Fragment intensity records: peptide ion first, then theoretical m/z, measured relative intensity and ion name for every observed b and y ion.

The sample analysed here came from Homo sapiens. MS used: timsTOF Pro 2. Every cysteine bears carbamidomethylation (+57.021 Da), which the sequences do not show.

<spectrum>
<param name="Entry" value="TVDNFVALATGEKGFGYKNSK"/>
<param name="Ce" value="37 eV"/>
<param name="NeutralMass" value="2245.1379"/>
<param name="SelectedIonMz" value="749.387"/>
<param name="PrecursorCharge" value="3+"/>
<mz>201.123 316.150 348.188 430.193 476.283 577.262 607.812 639.346 658.336 676.330 693.854 696.367 750.396 785.915 835.449 843.436 900.457 908.983 966.005 1023.518 1028.552 1073.052 1157.595 1214.616 1315.664 1386.701 1570.822</mz>
<intensity>1.00 0.31 0.18 0.54 0.53 0.15 0.31 0.16 0.88 0.36 0.74 0.31 0.93 0.50 0.28 0.14 0.53 0.57 0.65 0.61 0.15 0.54 0.51 0.68 0.30 0.53 0.49</intensity>
<assignment>"b2" "b3" "y3" "b4" "y4" "b5" "y11^2" "y5" "y12^2" "b6" "y13^2" "y6" "y14^2" "y15^2" "y16^2" "y7" "y8" "y17^2" "y18^2" "y19^2" "y9" "y20^2" "y10" "y11" "y12" "y13" "y15"</assignment>
</spectrum>

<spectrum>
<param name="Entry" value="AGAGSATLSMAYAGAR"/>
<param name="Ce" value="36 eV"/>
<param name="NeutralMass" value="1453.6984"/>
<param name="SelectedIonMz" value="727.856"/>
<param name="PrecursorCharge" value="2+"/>
<mz>246.156 303.178 344.156 374.215 415.194 516.241 537.278 608.315 629.325 739.356 826.388 847.398 918.435 939.472 1040.519 1111.556 1198.589 1255.610</mz>
<intensity>0.47 0.47 0.39 0.88 0.43 0.72 0.52 1.00 0.24 0.70 0.71 0.38 0.20 0.62 1.00 0.91 0.29 0.19</intensity>
<assignment>"y2" "y3" "b5" "y4" "b6" "b7" "y5" "y6" "b8" "y7" "y8" "b10" "b11" "y9" "y10" "y11" "y12" "y13"</assignment>
</spectrum>

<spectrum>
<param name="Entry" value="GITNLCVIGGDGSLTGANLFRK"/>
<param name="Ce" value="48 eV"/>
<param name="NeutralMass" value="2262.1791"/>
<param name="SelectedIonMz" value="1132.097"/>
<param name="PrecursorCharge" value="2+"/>
<mz>499.287 659.318 677.409 758.387 871.471 1019.600 1100.541 1106.632 1163.653 1392.723 1505.807</mz>
<intensity>0.26 0.77 0.51 0.23 1.00 0.96 0.21 0.64 0.96 0.21 0.79</intensity>
<assignment>"b5" "b6" "y5" "b7" "b8" "y9" "b11" "y10" "y11" "y14" "y15"</assignment>
</spectrum>

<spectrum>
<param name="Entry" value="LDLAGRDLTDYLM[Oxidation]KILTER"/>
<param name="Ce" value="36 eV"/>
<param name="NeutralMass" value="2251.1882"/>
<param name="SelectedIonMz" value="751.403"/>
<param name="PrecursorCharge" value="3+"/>
<mz>304.162 342.202 405.209 413.239 510.300 518.293 535.777 591.831 617.309 631.377 673.851 741.389 756.411 759.472 906.508 920.485 955.521 1012.546 1039.546 1070.548 1233.611 1297.682 1346.695 1493.730</mz>
<intensity>0.61 0.26 1.00 0.25 0.34 0.56 0.22 0.09 0.10 0.77 0.53 0.28 0.08 0.27 0.38 0.18 0.10 0.41 0.11 0.72 0.09 0.19 0.09 0.08</intensity>
<assignment>"y2" "b3" "y3" "b4" "y8^2" "y4" "b10^2" "y9^2" "b11^2" "y5" "b12^2" "b7" "y12^2" "y6" "y7" "y15^2" "b9" "y17^2" "b18^2" "b10" "b11" "y10" "b12" "b13"</assignment>
</spectrum>

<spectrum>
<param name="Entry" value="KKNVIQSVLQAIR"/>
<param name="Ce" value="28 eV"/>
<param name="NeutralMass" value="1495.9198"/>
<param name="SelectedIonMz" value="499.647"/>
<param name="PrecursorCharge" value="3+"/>
<mz>288.203 292.200 300.695 359.240 371.240 470.309 487.299 583.393 600.383 699.451 711.451 786.483 798.483 914.542</mz>
<intensity>0.48 0.65 0.52 1.00 0.10 0.23 0.43 0.21 0.95 0.59 0.10 0.51 0.27 0.10</intensity>
<assignment>"y2" "b5^2" "y5^2" "y3" "b3" "b4" "y4" "b5" "y5" "y6" "b6" "y7" "b7" "y8"</assignment>
</spectrum>

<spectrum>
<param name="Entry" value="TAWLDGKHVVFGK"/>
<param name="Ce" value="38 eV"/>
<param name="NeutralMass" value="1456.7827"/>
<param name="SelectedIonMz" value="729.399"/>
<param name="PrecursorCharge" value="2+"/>
<mz>351.203 359.171 450.271 472.255 549.340 587.282 644.304 686.398 772.399 871.515 909.458 986.542 1008.526 1099.626 1107.595 1254.663 1285.705</mz>
<intensity>0.94 0.68 0.36 0.61 0.24 0.45 0.40 0.12 0.27 0.12 0.25 0.59 0.10 0.41 1.00 0.23 0.24</intensity>
<assignment>"y3" "b3" "y4" "b4" "y5" "b5" "b6" "y6" "b7" "y8" "b8" "y9" "b9" "y10" "b10" "b11" "y11"</assignment>
</spectrum>

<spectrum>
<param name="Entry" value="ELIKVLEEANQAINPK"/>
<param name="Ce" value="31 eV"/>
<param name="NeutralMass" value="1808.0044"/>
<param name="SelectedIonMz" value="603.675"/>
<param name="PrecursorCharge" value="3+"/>
<mz>243.134 244.166 356.218 358.208 428.238 471.293 513.297 542.330 583.381 634.348 670.388 696.465 784.431 825.508 954.551 1325.706 1338.726</mz>
<intensity>0.08 0.70 0.08 0.50 0.19 0.47 0.22 1.00 0.26 0.09 0.36 0.35 0.17 0.20 0.16 0.23 0.08</intensity>
<assignment>"b2" "y2" "b3" "y3" "y8^2" "y4" "b9^2" "y5" "b5" "b11^2" "y6" "b6" "y7" "b7" "b8" "y12" "b12"</assignment>
</spectrum>

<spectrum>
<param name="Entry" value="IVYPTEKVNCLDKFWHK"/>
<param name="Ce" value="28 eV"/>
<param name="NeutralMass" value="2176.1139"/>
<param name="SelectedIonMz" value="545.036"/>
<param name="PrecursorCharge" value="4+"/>
<mz>284.172 487.266 567.282 617.319 745.414 831.461 852.930 901.456</mz>
<intensity>1.00 0.20 0.54 0.32 0.35 0.30 0.45 0.72</intensity>
<assignment>"y2" "y7^2" "y8^2" "y4" "y5" "b7" "y13^2" "y14^2"</assignment>
</spectrum>

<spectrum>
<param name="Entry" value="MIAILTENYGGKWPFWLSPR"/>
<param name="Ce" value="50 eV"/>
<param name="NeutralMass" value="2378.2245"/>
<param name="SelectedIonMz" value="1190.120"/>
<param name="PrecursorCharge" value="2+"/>
<mz>316.169 359.204 429.253 472.288 542.337 772.427 902.488 1273.684</mz>
<intensity>0.79 0.72 0.19 0.21 0.21 0.19 1.00 0.21</intensity>
<assignment>"b3" "y3" "b4" "y4" "b5" "b7" "y7" "y10"</assignment>
</spectrum>

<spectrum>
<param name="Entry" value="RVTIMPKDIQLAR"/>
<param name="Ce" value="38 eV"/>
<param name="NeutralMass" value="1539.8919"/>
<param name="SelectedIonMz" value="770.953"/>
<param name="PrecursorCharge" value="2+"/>
<mz>470.309 487.299 600.383 601.349 698.402 715.410 826.497 940.557 941.524 1054.608 1071.598 1182.666 1184.682 1285.730 1366.787 1384.798</mz>
<intensity>0.14 0.04 1.00 0.38 0.04 0.08 0.04 0.17 0.30 0.10 0.18 0.14 0.09 0.04 0.07 0.19</intensity>
<assignment>"b4" "y4" "y5" "b5" "b6" "y6" "b7" "y8" "b8" "b9" "y9" "b10" "y10" "y11" "b12" "y12"</assignment>
</spectrum>